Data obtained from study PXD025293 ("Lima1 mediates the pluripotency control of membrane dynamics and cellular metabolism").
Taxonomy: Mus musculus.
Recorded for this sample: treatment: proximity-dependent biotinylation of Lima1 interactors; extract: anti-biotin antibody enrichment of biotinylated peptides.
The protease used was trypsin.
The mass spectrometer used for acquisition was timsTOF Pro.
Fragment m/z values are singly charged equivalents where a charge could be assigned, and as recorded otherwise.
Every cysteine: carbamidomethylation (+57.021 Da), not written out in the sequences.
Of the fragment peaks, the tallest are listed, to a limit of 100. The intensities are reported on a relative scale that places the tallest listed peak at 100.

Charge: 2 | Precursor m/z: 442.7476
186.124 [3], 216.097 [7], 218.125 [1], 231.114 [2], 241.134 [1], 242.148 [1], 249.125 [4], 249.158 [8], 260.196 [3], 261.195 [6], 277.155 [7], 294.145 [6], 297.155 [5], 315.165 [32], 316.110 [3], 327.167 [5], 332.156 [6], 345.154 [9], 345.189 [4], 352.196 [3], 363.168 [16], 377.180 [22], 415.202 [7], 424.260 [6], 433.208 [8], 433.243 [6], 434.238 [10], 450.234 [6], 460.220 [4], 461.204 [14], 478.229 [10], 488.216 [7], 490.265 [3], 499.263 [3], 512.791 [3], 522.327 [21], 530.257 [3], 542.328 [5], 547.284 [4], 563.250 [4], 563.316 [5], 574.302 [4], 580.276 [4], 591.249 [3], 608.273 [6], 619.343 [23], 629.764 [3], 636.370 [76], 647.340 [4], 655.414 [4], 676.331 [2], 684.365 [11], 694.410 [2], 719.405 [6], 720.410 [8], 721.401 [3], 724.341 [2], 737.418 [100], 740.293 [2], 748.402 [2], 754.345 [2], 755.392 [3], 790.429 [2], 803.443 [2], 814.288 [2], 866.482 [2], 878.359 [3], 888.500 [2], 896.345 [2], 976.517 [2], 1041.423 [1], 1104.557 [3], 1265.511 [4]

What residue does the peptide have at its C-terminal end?
K, that is, lysine.

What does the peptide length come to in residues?
A total of 7 residues.

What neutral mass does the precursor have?
Evaluating 2 × (m/z − 1.00728) gives 883.481 Da.

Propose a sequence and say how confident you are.
1. FTNVYIK | good

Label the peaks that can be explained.
216.097,int TN
231.114,b2-H2O
249.125,b2
249.158,int YI-CO
260.196,y2
277.155,int YI
297.155,int TNV-H2O
315.165,int TNV
345.154,b3-H2O
363.168,b3
377.180,int NVY
434.238,p-NH3++
478.229,int TNVY
490.265,int NVYI
522.327,y4
608.273,b5-NH3
619.343,y5-NH3
636.370,y5
719.405,y6-H2O
737.418,y6

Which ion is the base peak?
The signal at m/z 737.418 corresponds to y6, namely the last 6 residues (TNVYIK), charge 1+.

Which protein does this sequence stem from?
Polyadenylate-binding protein 1 (Pabpc1, P29341), residues 190 to 196 (not unique: other genes encoding it, 5).